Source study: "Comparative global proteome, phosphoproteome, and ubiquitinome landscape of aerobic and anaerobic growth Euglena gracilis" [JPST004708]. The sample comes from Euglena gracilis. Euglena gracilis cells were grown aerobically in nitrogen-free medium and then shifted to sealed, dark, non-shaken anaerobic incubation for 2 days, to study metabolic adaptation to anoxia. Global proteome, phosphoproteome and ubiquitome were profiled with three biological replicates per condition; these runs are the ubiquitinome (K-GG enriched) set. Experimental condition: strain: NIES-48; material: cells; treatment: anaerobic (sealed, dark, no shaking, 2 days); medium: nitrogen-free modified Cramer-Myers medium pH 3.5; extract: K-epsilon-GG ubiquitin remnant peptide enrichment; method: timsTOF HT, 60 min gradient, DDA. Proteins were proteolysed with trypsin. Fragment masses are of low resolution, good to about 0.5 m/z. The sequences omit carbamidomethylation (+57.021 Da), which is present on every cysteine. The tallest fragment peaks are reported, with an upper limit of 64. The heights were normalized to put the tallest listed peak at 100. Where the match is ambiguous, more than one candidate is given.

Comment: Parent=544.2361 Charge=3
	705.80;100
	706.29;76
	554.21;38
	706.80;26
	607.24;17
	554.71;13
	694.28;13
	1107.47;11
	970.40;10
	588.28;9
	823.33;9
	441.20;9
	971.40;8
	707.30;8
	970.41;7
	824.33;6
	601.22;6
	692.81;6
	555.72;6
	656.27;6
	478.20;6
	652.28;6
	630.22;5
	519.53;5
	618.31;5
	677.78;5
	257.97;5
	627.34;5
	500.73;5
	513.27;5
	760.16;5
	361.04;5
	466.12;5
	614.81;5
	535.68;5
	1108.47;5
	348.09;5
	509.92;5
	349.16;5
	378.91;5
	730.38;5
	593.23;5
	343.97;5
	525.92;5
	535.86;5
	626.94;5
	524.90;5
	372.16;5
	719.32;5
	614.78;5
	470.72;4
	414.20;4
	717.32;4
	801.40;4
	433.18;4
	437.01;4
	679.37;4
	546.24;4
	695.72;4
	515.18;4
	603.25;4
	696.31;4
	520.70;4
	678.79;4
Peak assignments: 478.20 -> y4, 607.24 -> y5, 694.28 -> y6, 823.33 -> y7, 970.40 -> y8, 1107.47 -> y9, 554.21 -> y9^2, 705.80 -> y12^2, 1108.47 -> y9 iso1
Best candidate: GYGFVHFESEESSR
Posterior probability: 99%
Calculated monoisotopic mass: 1629.7059 Da
Error: -11.9 ppm
Protein match: Polyadenylate-binding protein (PABP1D, A0AA51UD16)
Position in protein: 136-149
Neutral mass: 1629.686 Da